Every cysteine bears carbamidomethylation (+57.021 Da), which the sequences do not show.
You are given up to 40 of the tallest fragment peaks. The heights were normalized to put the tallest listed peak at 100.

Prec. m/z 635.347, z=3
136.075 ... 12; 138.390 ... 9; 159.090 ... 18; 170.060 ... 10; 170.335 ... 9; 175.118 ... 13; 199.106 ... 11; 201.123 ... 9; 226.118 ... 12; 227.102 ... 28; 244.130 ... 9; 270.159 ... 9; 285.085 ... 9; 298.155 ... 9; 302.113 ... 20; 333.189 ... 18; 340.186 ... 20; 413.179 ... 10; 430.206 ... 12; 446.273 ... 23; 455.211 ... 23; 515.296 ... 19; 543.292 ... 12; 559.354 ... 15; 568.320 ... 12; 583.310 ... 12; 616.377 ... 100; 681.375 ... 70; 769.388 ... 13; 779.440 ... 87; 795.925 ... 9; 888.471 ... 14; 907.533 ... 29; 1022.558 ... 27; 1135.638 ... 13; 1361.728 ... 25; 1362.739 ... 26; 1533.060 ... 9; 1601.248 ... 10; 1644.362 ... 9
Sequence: KWDIPELDKYGIISAR (confident)
PTMs: none; Formula: C88H138N22O25; Bonds covered: 12 of 15; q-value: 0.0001; Protein match: Phosphatidylserine decarboxylase (ASPBRDRAFT_49221, A0A1L9U396); Position in protein: 31-46; Taxon: Aspergillus brasiliensis; Precursor neutral mass: 1903.019 Da; Order not fixed by the main ion series: W2-D3, P5-E6, S14-A15
Fragment matches: 616.377 is y6; 779.440 is y7; 681.375 is y12++; 907.533 is y8; 227.102 is int(PE); 1022.558 is y9; 1362.739 is y12 13C; 1361.728 is y12; 455.211 is int(DIPE); 446.273 is y4; 340.186 is int(IPE); 302.113 is int(WD); 515.296 is a4; 333.189 is y3; 159.090 is imm(W); 559.354 is y5; 888.471 is y15++; 769.388 is b6; 175.118 is y1; 1135.638 is y10; 430.206 is b3; 543.292 is b4; 583.310 is int(PELDK); 568.320 is y10++; 136.075 is imm(Y); 199.106 is int(PE-CO); 413.179 is b3-NH3; 201.123 is int(IS); 244.130 is int(DK); 298.155 is b2-NH3

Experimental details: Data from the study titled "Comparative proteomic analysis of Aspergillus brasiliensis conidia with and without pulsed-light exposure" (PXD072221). Biological source: Aspergillus brasiliensis CBS 101740. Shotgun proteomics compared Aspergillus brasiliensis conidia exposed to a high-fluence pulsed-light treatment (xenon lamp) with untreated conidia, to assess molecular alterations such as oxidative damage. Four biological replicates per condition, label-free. Recorded for this sample: strain: CBS 101740; material: conidia; treatment: untreated control; dose: 0 J/cm2. enzyme=trypsin. Recorded on Q Exactive HF.